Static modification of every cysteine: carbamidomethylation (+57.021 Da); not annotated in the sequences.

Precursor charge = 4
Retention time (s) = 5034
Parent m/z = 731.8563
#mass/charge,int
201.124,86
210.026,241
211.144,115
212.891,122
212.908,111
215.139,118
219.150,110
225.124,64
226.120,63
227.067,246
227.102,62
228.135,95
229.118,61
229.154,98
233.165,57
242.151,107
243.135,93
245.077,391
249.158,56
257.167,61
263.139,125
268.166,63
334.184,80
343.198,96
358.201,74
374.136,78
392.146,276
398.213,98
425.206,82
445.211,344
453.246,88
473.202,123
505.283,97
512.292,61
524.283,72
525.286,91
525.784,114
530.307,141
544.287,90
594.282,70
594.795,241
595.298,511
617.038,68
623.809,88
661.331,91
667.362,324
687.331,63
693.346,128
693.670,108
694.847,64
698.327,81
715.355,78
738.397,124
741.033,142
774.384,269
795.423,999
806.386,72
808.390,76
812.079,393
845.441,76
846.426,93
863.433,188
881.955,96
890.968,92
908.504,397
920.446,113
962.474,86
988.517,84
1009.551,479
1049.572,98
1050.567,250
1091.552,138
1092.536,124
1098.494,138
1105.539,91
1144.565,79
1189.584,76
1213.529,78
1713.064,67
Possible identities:
- EDFVLTAAHCWGSN(deam)INVTLGAHNIQR: 0.50
- EDFVLTAAHCWGSNIN(deam)VTLGAHNIQR: 0.35
Positional isomers that this scan does not fully resolve.
Protein match: Cathepsin G (CTSG, P08311) | Precursor neutral mass: 2923.396 Da
Peak labels, taking the likeliest candidate:
m/z 530.307: y4
m/z 667.362: y5
m/z 334.184: y5^2
m/z 738.397: y6
m/z 795.423: y7
m/z 398.213: y7^2
m/z 908.504: y8
m/z 1009.551: y9
m/z 505.283: y9^2
m/z 890.968: y16^2
m/z 693.346: y18^3
m/z 774.384: y21^3
m/z 812.079: y22^3
m/z 245.077: b2
m/z 392.146: b3
m/z 512.292: y4-H2O
m/z 881.955: y16-H2O^2
m/z 962.474: y17-NH3^2
m/z 227.067: b2-H2O
m/z 374.136: b3-H2O
m/z 473.202: b4-H2O
m/z 687.331: b6-H2O
m/z 201.124: int(VT)
m/z 215.139: int(LT)
m/z 228.135: int(IN)
m/z 229.118: int(N(deam)I)
m/z 242.151: int(IQ)
m/z 343.198: int(TLGA)

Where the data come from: Biological source: Homo sapiens. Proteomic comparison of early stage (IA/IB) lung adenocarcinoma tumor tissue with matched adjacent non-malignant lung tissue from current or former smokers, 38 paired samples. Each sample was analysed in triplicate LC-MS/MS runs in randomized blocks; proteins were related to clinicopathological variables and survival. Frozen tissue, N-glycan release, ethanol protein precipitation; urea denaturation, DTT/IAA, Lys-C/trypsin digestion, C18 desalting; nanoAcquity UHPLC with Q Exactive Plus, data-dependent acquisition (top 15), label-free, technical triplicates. Sample details: material: lung tissue; clinical group: lung adenocarcinoma tumor; method: nanoLC-MS/MS, Q Exactive Plus, data-dependent, label-free. Proteolysis: trypsin. The peptide ions were fragmented by HCD.